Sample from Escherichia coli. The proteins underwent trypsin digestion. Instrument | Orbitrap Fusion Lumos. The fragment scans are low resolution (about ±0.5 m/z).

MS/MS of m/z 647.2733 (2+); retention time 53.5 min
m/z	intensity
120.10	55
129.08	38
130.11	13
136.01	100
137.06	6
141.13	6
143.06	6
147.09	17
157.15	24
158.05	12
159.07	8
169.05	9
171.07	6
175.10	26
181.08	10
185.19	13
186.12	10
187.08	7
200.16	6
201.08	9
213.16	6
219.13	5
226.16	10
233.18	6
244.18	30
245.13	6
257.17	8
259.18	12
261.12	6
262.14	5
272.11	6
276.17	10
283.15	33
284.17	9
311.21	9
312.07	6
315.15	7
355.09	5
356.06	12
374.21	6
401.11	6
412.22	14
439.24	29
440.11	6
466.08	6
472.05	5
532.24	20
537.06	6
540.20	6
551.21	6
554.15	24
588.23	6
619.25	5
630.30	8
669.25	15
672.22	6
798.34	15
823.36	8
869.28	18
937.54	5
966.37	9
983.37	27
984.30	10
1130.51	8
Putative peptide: YFNAEDDYTR (99%)
Modified residues: none | Chemical formula: C57H76N14O21 | Precursor mass error: +0.9 ppm | Intensity explained: 39% | Bond coverage: 9 of 9 | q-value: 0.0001 | From protein: DNA recombination protein RmuC (rmuC, P0AG72) | Order not shown by the fragments: none
Explained peaks: 120.10 (imm(F)), 157.15 (y1-H2O), 175.10 (y1), 259.18 (y2-NH3), 276.17 (y2), 283.15 (a2), 311.21 (b2), 439.24 (y3), 440.11 (y3 iso1), 554.15 (y4), 669.25 (y5), 798.34 (y6), 869.28 (y7), 966.37 (y8-NH3), 983.37 (y8), 984.30 (y8 iso1), 1130.51 (y9)